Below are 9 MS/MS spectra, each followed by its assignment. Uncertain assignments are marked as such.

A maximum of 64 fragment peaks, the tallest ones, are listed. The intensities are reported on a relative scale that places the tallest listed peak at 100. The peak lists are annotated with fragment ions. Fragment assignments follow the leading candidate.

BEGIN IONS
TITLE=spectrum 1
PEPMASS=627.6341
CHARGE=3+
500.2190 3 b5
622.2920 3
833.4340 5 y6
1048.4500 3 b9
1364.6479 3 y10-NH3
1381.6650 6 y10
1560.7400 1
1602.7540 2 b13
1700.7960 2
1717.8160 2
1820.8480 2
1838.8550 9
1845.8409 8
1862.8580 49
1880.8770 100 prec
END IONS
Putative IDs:
#1 GGRNDYRNDQRNRPY	0.60
#2 anything else	0.40

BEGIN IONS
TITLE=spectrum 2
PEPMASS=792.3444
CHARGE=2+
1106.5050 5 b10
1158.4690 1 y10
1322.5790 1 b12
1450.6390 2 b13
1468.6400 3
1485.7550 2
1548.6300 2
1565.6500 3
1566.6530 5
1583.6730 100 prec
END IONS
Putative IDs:
#1 GPRDQGSRHDSEQD	0.90

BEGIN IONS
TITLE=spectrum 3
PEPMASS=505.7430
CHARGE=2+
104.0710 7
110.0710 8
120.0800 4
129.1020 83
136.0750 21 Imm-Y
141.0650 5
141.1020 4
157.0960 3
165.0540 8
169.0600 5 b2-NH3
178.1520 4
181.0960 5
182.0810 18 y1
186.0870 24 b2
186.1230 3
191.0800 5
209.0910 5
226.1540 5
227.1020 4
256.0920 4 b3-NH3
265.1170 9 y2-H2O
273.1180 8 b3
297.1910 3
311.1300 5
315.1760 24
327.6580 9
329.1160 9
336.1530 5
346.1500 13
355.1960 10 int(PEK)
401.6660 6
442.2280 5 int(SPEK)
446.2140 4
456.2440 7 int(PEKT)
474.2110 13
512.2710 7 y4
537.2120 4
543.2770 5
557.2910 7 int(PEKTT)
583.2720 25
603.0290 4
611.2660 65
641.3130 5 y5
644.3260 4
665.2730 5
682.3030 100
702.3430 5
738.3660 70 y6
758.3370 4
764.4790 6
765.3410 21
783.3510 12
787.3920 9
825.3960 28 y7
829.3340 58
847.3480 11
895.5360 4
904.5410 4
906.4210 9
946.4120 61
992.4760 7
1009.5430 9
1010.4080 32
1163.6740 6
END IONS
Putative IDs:
#1 NASPEKTTY	0.99

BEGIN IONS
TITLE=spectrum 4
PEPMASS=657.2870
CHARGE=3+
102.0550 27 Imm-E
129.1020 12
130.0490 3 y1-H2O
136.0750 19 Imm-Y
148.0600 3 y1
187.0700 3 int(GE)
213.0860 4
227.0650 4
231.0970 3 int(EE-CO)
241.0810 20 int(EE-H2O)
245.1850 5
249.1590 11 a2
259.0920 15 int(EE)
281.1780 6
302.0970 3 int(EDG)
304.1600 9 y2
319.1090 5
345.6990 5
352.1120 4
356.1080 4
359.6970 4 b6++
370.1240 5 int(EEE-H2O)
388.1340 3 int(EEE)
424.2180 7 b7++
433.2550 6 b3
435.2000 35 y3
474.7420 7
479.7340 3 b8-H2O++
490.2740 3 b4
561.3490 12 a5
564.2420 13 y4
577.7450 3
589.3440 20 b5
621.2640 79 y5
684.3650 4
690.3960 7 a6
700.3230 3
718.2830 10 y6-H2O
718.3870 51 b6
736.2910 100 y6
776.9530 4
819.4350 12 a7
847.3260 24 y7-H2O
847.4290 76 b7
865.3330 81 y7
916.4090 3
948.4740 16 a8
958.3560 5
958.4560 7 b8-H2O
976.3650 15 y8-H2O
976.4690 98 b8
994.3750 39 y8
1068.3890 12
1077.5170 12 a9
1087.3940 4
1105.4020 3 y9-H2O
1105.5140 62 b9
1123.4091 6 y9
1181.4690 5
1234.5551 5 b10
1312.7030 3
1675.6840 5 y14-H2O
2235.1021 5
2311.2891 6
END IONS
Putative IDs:
#1 YIRGVEEEEEDGEMRE	0.99

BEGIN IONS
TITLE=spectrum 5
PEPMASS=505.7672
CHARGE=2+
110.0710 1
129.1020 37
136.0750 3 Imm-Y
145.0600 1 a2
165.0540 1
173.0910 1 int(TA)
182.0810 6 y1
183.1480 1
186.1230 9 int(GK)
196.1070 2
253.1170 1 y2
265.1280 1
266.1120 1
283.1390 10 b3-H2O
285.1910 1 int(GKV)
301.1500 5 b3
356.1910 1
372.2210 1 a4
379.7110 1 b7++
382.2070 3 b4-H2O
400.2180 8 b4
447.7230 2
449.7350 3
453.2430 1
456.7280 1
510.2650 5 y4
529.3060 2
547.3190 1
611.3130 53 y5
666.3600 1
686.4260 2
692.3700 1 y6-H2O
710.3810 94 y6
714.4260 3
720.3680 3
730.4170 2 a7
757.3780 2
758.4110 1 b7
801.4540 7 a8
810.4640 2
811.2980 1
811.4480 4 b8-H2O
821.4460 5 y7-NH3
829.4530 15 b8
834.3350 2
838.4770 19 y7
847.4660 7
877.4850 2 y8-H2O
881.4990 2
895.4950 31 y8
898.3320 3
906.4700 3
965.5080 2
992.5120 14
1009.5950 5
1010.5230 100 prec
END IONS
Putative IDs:
#1 DGKVTRTAY	0.99

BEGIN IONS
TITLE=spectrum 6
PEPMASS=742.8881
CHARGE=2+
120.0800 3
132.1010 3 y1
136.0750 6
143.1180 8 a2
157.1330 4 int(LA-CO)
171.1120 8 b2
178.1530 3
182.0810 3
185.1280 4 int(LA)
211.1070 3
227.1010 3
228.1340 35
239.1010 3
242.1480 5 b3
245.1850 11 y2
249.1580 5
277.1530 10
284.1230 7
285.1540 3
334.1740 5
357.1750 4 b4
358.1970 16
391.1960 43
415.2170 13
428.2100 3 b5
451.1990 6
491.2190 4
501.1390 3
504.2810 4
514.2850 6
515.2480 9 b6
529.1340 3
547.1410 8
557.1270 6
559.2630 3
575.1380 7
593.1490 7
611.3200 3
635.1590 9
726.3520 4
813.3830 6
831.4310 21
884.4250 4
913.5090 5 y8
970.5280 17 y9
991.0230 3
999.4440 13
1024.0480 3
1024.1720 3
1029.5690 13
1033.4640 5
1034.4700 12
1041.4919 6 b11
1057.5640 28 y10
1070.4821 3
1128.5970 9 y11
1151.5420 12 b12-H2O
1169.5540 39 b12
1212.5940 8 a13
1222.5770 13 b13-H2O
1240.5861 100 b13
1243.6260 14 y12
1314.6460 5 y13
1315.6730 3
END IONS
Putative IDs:
#1 GLADASGPRDTQALL	0.99

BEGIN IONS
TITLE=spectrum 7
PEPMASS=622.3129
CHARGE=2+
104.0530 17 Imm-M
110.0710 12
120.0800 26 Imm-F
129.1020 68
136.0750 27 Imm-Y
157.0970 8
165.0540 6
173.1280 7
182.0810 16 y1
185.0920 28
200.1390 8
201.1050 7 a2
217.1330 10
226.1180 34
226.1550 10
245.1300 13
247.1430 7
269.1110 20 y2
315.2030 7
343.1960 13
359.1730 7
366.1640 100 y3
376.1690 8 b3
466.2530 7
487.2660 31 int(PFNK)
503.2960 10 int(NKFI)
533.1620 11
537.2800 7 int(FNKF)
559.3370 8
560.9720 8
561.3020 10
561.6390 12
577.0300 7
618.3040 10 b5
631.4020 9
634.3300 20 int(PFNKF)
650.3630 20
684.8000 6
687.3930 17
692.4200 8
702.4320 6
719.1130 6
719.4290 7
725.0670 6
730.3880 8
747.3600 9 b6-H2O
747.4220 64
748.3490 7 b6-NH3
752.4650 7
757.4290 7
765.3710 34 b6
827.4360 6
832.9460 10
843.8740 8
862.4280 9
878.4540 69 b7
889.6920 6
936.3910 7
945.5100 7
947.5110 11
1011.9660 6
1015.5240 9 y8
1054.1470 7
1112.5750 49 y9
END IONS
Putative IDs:
#1 MPFNKFIPSY	0.99

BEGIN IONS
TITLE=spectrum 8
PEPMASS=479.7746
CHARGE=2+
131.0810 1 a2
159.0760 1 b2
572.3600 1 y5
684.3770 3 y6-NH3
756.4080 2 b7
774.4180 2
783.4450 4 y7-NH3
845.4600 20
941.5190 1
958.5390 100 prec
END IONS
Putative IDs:
#1 SAVERGRAL	0.90

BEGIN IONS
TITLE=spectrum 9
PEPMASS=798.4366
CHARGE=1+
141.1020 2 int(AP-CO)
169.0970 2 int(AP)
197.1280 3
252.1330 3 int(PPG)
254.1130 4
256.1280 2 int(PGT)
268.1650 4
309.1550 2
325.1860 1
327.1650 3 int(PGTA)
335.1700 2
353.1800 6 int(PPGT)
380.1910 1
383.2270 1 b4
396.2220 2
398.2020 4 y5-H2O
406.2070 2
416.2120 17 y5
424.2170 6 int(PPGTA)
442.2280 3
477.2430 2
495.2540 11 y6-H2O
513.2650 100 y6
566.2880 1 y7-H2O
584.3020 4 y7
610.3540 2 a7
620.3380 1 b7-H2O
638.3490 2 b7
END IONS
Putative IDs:
#1 ITAPPGTAA	0.99

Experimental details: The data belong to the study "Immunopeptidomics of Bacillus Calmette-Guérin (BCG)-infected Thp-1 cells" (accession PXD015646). Sample preparation did not include digestion with a protease. Recorded on Orbitrap Fusion Lumos.